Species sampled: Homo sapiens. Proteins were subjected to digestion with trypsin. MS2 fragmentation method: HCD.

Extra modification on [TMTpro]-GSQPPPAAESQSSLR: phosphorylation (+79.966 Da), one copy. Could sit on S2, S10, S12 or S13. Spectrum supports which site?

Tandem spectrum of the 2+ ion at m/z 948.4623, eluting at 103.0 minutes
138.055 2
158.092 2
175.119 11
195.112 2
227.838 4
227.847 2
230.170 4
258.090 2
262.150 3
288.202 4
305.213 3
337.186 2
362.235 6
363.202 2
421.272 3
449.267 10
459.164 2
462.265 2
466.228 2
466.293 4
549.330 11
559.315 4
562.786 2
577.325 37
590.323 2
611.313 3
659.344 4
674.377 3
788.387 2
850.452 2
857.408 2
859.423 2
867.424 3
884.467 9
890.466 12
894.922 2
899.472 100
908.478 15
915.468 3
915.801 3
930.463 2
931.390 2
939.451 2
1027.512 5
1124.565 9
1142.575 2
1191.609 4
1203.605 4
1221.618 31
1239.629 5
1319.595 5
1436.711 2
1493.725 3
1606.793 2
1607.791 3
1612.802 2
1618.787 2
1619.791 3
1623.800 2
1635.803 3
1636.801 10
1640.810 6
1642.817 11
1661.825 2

Result: site S10, [TMTpro]-GSQPPPAAES[Phospho]QSSLR. The observation of y4 at 462.265 and y5 at 590.323 is consistent with S10 and inconsistent with S12. Agreement with y4 at 462.265 and y5 at 590.323 is found for S10 but not for S13. The modification must be on S10, not on S2, to fit b2 at 449.267, b3 at 577.325 and y12 at 1319.595.

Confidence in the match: 98%
Marked peaks:
  158.092 y1-NH3
  175.119 y1
  195.112 int(PP)
  288.202 y2
  305.213 whole tag
  337.186 int(PPAA)
  362.235 b1
  363.202 int(PPPA)
  421.272 a2
  449.267 b2
  462.265 y4
  466.228 int(PPAAE)
  549.330 a3
  559.315 b3-H2O
  562.786 y11-H3PO4 2+
  577.325 b3
  590.323 y5
  611.313 y12-H3PO4 2+
  659.344 y6-H3PO4
  674.377 b4
  788.387 y7-H3PO4
  859.423 y8-H3PO4
  899.472 p-H3PO4 2+
  930.463 y9-H3PO4
  939.451 p-H2O 2+
  1027.512 y10-H3PO4
  1124.565 y11-H3PO4
  1221.618 y12-H3PO4
  1319.595 y12
  1436.711 y14-H3PO4